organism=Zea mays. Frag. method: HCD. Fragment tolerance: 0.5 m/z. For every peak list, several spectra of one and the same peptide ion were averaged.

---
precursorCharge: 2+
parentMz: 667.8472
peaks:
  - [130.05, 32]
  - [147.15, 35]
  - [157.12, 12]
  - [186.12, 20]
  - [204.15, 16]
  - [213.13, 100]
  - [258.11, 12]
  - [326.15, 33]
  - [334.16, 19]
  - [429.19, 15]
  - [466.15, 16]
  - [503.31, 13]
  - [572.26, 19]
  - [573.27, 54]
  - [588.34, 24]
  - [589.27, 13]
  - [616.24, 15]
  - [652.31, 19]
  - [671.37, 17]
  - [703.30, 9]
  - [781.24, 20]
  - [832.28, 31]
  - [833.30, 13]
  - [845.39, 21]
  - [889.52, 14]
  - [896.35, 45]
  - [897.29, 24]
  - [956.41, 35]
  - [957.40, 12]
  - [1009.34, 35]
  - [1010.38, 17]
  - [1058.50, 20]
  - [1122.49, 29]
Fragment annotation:
* 130.05 = y1-NH3
* 147.15 = y1
* 213.13 = b2
* 326.15 = b3
* 466.15 = y4
* 652.31 = y6
* 781.24 = y7
* 896.35 = y8
* 897.29 = y8 M+1
* 1009.34 = y9
* 1010.38 = y9 M+1
* 1122.49 = y10
ID: LVLLDEADAM[Oxidation]TK
Est. probability: 0.99
PTMs: oxidation on M10
Elemental formula: C57H99N13O21S
Calculated mass: 1333.6799 Da
Order not shown by the fragments: L1-V2, A7-D8, A9-T11